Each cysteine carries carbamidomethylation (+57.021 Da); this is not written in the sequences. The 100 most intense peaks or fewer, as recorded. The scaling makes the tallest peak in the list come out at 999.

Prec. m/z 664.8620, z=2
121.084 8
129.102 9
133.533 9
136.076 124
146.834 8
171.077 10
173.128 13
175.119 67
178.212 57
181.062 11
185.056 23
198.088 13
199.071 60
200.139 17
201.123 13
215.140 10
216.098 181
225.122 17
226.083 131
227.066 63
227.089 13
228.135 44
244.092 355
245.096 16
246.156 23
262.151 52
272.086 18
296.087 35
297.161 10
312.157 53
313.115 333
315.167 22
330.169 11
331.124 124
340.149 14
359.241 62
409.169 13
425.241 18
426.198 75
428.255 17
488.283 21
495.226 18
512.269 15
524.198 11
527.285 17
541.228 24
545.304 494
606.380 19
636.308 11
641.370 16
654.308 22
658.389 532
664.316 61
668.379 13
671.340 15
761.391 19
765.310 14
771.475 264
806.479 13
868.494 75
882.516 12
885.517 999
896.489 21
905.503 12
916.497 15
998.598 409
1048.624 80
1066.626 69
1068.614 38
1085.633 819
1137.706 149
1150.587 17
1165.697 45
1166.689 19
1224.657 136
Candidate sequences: {"NESINLLGELAR": "99%"}
Molecular formula: C56H97N17O20 | Monoisotopic mass: 1327.7096 Da | Mass error: -0.1 ppm | Backbone bonds with an ion: 10 of 11 | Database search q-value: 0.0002 | Source protein: Small subunit processome component 20 homolog (LOC113494703, A0A7E5VKX4) | Location: 1514-1525 | Precursor neutral mass: 1327.709 Da
Interpreted peaks:
175.119 y1
246.156 y2
359.241 y3
488.283 y4
545.304 y5
658.389 y6
771.475 y7
885.517 y8
998.598 y9
1085.633 y10
244.092 b2
331.124 b3
671.340 b6
868.494 y8-NH3
1068.614 y10-NH3
226.083 b2-H2O
227.066 b2-NH3
313.115 b3-H2O
426.198 b4-H2O
541.228 b5-NH3
654.308 b6-NH3
216.098 a2
173.128 int(SI-CO)
200.139 int(IN-CO)
201.123 int(SI)
228.135 int(IN)
315.167 int(SIN)
227.089 b2-H2O M+1
245.096 b2 M+1

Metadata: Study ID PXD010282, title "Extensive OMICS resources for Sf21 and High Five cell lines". Species in the dataset: Spodoptera frugiperda and Trichoplusia ni. Conditions of this sample: strain: High Five; material: cells; extract: tryptic peptides, high pH reversed-phase prefractionated; method: MaxQuant Andromeda peak list, HCD FTMS. The digest was prepared with trypsin. Fragments with a clear isotope pattern were recalculated as singly charged ions.